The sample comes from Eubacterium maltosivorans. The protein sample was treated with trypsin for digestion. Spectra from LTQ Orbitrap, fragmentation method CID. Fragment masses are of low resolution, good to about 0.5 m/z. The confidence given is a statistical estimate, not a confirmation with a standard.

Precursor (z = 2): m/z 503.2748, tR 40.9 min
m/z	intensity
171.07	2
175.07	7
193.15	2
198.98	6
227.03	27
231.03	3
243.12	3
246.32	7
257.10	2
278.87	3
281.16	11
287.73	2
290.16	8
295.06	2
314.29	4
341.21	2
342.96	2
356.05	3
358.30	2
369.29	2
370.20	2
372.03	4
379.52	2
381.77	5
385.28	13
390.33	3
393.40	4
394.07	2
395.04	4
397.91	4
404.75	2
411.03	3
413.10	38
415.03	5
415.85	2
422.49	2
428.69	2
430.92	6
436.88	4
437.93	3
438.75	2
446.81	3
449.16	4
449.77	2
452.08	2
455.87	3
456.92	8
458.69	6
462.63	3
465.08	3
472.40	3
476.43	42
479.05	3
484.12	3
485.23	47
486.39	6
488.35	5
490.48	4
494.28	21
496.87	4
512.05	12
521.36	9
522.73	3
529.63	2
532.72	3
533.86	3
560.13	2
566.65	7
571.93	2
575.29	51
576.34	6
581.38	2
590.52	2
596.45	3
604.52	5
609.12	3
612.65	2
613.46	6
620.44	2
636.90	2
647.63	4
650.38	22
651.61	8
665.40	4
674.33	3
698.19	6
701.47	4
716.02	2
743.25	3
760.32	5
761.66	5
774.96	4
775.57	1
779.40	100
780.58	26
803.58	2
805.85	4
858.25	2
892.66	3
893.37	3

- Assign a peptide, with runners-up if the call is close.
  ILEEQFAR
Match confidence: almost certain

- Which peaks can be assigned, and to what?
  - 779.40: y6
- 485.23: b4
- 227.03: b2
- 780.58: y6 isotope
- 650.38: y5
- 494.28: precursor-H2O²⁺
- 521.36: y4
- 246.32: y2
- 175.07: y1
- 613.46: b5
- 486.39: b4 isotope
- 760.32: b6
- 393.40: y3

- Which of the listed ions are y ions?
  y1, y2, y3, y4, y5 and y6.

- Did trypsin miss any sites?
  There are none.